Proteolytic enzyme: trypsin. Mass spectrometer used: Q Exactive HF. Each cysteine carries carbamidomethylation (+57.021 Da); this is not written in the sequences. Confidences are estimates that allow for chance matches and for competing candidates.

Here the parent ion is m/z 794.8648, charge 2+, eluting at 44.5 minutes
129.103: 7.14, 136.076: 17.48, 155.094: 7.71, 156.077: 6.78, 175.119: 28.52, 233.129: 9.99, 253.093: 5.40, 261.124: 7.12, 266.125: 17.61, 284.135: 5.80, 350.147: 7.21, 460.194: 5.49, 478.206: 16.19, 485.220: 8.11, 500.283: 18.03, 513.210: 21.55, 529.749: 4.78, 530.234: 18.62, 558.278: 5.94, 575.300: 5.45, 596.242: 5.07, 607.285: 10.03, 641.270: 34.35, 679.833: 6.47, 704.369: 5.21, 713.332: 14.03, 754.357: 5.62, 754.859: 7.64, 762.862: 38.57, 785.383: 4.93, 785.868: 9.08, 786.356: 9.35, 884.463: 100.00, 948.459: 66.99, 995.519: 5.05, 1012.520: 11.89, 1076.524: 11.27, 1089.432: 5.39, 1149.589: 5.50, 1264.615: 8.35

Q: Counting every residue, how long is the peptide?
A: 13 amino acid residues.

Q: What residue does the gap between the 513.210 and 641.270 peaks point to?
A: The gap comes to 128.060. The residue that fits is glutamine (Q), residue mass 128.059.

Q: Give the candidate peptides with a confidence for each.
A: {"YPDHQPM(ox)GFPLDR": "near certain"}

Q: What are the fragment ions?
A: 884.46 -> y8-CH4SO | 948.46 -> y8 | 762.86 -> prec-CH4SO^2+ | 641.27 -> b5 | 175.12 -> y1 | 513.21 -> b4 | 500.28 -> y4 | 266.13 -> internal HQ | 136.08 -> imm(Y) | 478.21 -> internal PDHQ | 713.33 -> y12^2+ | 1012.52 -> y9-CH4SO | 1076.52 -> y9 | 607.29 -> y10^2+ | 233.13 -> a2 | 786.36 -> prec-NH3^2+ | 785.87 -> prec-H2O^2+ | 1264.62 -> y11-CH4SO | 350.15 -> internal PDH | 261.12 -> b2 | 253.09 -> internal DH | 1089.43 -> b9 | 704.37 -> y6 | 529.75 -> y9-H2O^2+

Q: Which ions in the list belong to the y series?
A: y1, y4, y6, y8, y9, y10 and y12.

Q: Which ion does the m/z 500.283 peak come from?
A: You are looking at y4 at m/z 500.283, which corresponds to the last 4 residues (PLDR), charge 1+.